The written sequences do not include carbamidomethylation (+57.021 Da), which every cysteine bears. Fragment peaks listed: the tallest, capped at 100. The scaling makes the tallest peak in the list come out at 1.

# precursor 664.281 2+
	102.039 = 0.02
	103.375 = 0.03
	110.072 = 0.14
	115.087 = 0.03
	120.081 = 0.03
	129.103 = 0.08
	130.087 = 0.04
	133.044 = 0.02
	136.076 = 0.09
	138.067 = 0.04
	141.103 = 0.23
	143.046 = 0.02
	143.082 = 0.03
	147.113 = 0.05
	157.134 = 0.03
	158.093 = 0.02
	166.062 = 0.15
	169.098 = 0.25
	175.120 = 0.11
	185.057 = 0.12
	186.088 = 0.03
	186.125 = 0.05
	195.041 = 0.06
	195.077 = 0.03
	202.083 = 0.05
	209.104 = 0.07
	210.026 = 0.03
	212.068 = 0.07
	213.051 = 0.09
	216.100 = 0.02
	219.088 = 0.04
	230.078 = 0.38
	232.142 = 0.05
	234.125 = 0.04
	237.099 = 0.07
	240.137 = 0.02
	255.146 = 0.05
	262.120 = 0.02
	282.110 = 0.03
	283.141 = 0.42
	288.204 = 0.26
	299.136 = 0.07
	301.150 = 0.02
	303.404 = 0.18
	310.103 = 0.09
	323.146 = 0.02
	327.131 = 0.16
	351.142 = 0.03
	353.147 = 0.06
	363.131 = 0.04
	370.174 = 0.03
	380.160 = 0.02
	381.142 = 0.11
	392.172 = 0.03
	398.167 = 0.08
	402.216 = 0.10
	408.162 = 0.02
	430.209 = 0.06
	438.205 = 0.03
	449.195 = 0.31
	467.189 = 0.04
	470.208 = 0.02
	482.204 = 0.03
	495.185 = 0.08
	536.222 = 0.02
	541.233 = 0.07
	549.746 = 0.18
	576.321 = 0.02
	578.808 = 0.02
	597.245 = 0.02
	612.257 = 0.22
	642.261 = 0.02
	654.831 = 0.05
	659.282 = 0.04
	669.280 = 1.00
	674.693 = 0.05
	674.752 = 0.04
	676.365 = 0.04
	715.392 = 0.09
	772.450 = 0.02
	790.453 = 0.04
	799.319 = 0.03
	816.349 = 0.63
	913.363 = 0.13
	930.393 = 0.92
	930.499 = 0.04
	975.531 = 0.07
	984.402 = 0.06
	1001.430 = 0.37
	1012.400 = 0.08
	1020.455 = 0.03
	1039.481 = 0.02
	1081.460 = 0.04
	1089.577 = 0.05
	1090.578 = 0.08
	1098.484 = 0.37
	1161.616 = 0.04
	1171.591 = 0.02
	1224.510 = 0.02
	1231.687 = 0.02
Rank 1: DNPANFGYGCGR
Confidence in the match: 99%
Next best: nothing close
PTMs: only the fixed ones; Elemental formula: C55H78N18O19S; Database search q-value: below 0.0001; Protein match: Small ribosomal subunit protein mS25 (mRpS25, Q9VY28); Location: 125-136; Stretches of unproven order: D1-N2
Fragment annotation: 175.120 is y1+; 232.142 is y2+; 392.172 is y3+; 449.195 is y4+; 612.257 is y5+; 669.280 is y6+; 816.349 is y7+; 930.393 is y8+; 1001.430 is y9+; 1098.484 is y10+; 549.746 is y10++; 230.078 is b2+; 327.131 is b3+; 398.167 is b4+; 659.282 is b6+; 158.093 is y1-NH3+; 799.319 is y7-NH3+; 913.363 is y8-NH3+; 984.402 is y9-NH3+; 1081.460 is y10-NH3+; 541.233 is y10-NH3++; 212.068 is b2-H2O+; 213.051 is b2-NH3+; 310.103 is b3-NH3+; 380.160 is b4-H2O+; 381.142 is b4-NH3+; 495.185 is b5-NH3+; 202.083 is a2+; 299.136 is a3+; 370.174 is a4+; 141.103 is int(PA-CO); 169.098 is int(PA); 186.088 is int(AN); 234.125 is int(NF-CO); 262.120 is int(NF); 283.141 is int(NPA); 430.209 is int(PANF); 482.204 is int(NFGY); 120.081 is immonium F; 133.044 is immonium C(cam); 136.076 is immonium Y

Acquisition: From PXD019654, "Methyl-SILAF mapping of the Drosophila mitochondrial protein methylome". Sample species: Drosophila melanogaster. Digestion: trypsin. Fragmented using HCD.